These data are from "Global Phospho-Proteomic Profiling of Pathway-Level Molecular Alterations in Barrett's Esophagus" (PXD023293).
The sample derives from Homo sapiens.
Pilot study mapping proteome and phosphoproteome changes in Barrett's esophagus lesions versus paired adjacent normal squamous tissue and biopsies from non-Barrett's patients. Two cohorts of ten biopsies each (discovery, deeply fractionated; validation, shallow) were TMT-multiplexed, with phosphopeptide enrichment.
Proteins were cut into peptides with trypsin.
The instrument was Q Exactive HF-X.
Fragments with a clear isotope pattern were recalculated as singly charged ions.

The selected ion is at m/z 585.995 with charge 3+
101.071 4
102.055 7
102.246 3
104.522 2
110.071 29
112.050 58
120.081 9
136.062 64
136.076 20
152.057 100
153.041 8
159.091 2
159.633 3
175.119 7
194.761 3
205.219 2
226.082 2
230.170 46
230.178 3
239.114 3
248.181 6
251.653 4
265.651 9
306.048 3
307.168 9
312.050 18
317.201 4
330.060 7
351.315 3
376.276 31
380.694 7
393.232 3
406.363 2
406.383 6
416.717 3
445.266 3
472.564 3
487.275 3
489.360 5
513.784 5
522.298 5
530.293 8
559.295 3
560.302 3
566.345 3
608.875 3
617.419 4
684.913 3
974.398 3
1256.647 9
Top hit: [TMT6plex]-YHTEASTTFIK[TMT6plex], highly likely, 95%
Formula: C75[13C]8H128N16[15N]2O23
Monoisotopic mass: 1754.9609 Da
Cleavages seen: 5 of 10
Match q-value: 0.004
Organism: Homo sapiens
Measured neutral mass: 1754.963 Da
Interpreted peaks: 102.055 = immonium E; 110.071 = immonium H; 120.081 = immonium F; 136.076 = immonium Y; 230.170 = intact tag; 265.651 = b2++; 307.168 = b3-H2O++; 376.276 = y1; 380.694 = b4++; 393.232 = b1; 489.360 = y2; 530.293 = b2